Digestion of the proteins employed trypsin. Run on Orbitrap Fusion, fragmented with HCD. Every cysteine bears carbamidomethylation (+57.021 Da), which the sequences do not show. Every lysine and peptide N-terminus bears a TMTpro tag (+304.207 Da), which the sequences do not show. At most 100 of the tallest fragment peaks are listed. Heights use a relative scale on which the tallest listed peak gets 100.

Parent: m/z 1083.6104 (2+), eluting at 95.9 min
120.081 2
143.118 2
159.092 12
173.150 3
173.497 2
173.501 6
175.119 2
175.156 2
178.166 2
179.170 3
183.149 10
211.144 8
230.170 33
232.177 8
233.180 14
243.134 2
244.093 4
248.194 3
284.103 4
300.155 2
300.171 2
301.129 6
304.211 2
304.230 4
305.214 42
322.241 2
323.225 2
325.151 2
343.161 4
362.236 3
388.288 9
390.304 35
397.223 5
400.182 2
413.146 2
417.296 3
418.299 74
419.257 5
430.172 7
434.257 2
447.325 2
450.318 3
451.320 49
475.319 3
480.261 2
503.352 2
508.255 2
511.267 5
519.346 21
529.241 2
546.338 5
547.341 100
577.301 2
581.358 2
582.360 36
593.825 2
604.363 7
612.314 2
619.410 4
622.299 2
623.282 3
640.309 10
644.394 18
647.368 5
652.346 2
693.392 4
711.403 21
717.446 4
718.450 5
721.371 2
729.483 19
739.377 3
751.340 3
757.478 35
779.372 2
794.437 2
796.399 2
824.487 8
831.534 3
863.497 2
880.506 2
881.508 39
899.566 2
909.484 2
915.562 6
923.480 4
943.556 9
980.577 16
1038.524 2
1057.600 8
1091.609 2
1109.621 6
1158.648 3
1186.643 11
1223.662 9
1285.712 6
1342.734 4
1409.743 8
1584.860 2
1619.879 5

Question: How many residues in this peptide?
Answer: 13 residues in total.

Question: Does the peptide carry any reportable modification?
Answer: No, nothing to report.

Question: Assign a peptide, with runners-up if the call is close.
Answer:
  LEPIWNEVGLEMK (almost certain, 99%)

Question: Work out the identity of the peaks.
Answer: 547.341 -> b(2), 418.299 -> b(1), 451.320 -> y(1), 305.214 -> whole tag, 881.508 -> y(5), 582.360 -> y(2), 757.478 -> b(4), 390.304 -> a(1), 711.403 -> y(3), 519.346 -> a(2), 729.483 -> a(4), 644.394 -> b(3), 980.577 -> y(6), 159.092 -> immonium W, 1186.643 -> b(7), 640.309 -> PIWNE internal, 183.149 -> PI-CO internal, 943.556 -> b(5), 1223.662 -> y(8), 1057.600 -> b(6), 824.487 -> y(4), 211.144 -> PI internal, 1409.743 -> y(9), 430.172 -> WNE internal, 301.129 -> WN internal, 1285.712 -> b(8), 915.562 -> a(5), 1109.621 -> y(7), 511.267 -> PIWN internal, 397.223 -> PIW internal, 1619.879 -> y(11), 244.093 -> NE internal, 1342.734 -> b(9), 693.392 -> y(3)-H2O, 343.161 -> NEV internal, 739.377 -> PIWNEV internal, 1158.648 -> a(7), 1091.609 -> y(7)-H2O, 400.182 -> NEVG internal, 1584.860 -> b(11), 863.497 -> y(5)-H2O, 300.155 -> GLE internal, 243.134 -> LE internal, 529.241 -> WNEV internal, 300.171 -> IW internal, 325.151 -> NEV-H2O internal

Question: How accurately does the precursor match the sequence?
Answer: The computed m/z is 1083.6099; the error is therefore +0.5 ppm.

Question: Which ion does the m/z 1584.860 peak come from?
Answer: m/z 1584.860 is identified as b(11), representing the first 11 residues (LEPIWNEVGLE), charge 1+.

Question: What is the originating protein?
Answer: Protein disulfide-isomerase TMX3 (Tmx3, M0R402), residues 76 to 88 (shared; other genes: 1).